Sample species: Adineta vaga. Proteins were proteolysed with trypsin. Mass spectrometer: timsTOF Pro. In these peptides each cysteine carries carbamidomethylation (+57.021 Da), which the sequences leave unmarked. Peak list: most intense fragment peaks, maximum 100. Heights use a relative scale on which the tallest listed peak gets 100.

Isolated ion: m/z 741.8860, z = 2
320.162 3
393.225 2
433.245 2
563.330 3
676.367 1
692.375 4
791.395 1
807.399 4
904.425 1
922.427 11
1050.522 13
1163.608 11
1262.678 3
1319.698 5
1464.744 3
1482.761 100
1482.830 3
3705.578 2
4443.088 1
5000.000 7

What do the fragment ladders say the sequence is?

Neutral precursor mass: 1481.757 Da, from m/z 741.8860 at charge 2+.

For the y series, read from the C-terminus and start from water plus a proton (19.018):
y 393.225: +374.207 = a gap (residues unknown)
y 563.330: +170.105 = tentatively A + V, or G + L/I, order unknown
y 692.375: +129.045 = E
y 807.399: +115.024 = D
y 922.427: +115.028 = D
y 1050.522: +128.095 = K
y 1163.608: +113.086 = L/I
y 1262.678: +99.070 = V
y 1319.698: +57.020 = G
What is left from the last y ion to MH+: 163.07 = Y

b series, read from the N-terminus, beginning at a proton (1.007):
b 320.162: +319.155 = tentatively R + Y, order unknown
b 433.245: +113.083 = L/I
b 676.367: +243.122 = tentatively D + K, or R + S, order unknown
b 791.395: +115.028 = D

Combined: YGVLKDDE<170.105><374.207>. These steps give only the mass of each gap. L = Leu or Ile.

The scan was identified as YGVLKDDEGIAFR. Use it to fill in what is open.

The gap of 170.105 is GI, calculated 170.106.
The gap of 374.207 is AFR, calculated 374.207.
Peptide mass: 1481.751 Da (calculated).

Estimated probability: 99%
Interpreted peaks: 320.162 is b3+, 393.225 is y3+, 433.245 is b4+, 563.330 is y5+, 676.367 is b6+, 692.375 is y6+, 791.395 is b7+, 807.399 is y7+, 904.425 is y8-H2O+, 922.427 is y8+, 1050.522 is y9+, 1163.608 is y10+, 1262.678 is y11+, 1319.698 is y12+, 1482.761 is precursor+